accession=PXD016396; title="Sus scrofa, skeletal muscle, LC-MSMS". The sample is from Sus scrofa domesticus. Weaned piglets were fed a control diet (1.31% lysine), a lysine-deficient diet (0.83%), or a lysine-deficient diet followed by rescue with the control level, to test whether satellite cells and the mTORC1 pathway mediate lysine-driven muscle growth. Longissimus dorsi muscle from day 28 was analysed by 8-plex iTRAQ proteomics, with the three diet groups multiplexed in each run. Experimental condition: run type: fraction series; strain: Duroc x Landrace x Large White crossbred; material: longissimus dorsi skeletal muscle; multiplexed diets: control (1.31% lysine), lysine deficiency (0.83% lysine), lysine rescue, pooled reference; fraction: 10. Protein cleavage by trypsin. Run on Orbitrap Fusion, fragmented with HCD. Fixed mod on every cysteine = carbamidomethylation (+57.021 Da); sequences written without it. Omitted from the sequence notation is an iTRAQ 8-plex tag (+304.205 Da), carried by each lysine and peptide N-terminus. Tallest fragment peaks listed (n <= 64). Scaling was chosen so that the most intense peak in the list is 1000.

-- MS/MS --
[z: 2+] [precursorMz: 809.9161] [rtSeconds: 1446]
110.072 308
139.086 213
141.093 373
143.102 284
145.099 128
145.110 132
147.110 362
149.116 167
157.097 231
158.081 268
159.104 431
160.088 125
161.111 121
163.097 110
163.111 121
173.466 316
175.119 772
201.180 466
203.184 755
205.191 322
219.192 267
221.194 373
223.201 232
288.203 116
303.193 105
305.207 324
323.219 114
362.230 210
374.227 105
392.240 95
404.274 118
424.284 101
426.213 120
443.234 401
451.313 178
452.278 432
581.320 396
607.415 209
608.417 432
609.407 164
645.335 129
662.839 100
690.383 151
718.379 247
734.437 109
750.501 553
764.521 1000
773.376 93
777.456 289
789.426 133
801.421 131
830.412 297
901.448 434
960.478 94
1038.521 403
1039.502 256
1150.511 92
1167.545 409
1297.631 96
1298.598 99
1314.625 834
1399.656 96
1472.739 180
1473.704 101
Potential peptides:
1) FEHAGQIQNDR	99%
Theoretical neutral mass: 1617.8166 Da; Error: +0.6 ppm; Cleavage: one end was not made by the enzyme; Order not shown by the fragments: I7-D10
Ions assigned: 175.119 y1 | 901.448 y8 | 452.278 b1 | 1167.545 y10 | 1038.521 y9 | 581.320 b2 | 110.072 immonium H | 830.412 y7 | 718.379 b3 | 690.383 a3 | 789.426 b4 | 645.335 y5 | 424.284 a1 | 773.376 y6 | 1150.511 y10-NH3